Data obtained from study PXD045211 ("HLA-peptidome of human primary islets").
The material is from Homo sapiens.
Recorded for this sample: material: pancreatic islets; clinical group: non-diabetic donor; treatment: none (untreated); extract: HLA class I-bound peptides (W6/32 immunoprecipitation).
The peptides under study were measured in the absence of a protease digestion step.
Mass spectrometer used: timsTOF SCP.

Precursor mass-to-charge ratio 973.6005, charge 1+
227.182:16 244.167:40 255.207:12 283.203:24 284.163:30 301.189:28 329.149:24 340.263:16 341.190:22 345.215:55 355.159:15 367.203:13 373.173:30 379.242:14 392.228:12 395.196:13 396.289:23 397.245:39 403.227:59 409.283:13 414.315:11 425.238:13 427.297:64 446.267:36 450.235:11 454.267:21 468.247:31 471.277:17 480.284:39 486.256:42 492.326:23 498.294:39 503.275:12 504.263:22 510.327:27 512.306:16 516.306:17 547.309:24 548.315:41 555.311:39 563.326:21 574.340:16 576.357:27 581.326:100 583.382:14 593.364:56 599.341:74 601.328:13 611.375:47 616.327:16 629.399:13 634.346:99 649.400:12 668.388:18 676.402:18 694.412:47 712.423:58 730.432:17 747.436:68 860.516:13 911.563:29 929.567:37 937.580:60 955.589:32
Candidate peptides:
* ILISTTTPK [secure]
PTMs: none
Elemental formula: C44H80N10O14
Theoretical neutral mass: 972.5855 Da
Mass error: +7.9 ppm
Share of listed intensity explained: 37%
From protein: Myoregulin (MRLN, P0DMT0)
Location: 7-15
Species: Homo sapiens
Measured neutral mass: 972.593 Da
Stretches of unproven order: P8-K9
Matched peaks: b(2) at 227.18, y(2) at 244.17, b(3) at 340.26, y(3) at 345.22, int(ISTT) at 403.23, b(4)-H2O at 409.28, b(4) at 427.30, y(4) at 446.27, b(5)-H2O at 510.33, y(5) at 547.31, b(6)-H2O at 611.38, y(6)-H2O at 616.33, b(6) at 629.40, y(6) at 634.35, b(7)-H2O at 712.42, b(7) at 730.43, y(7) at 747.44, y(8) at 860.52, prec-H2O at 955.59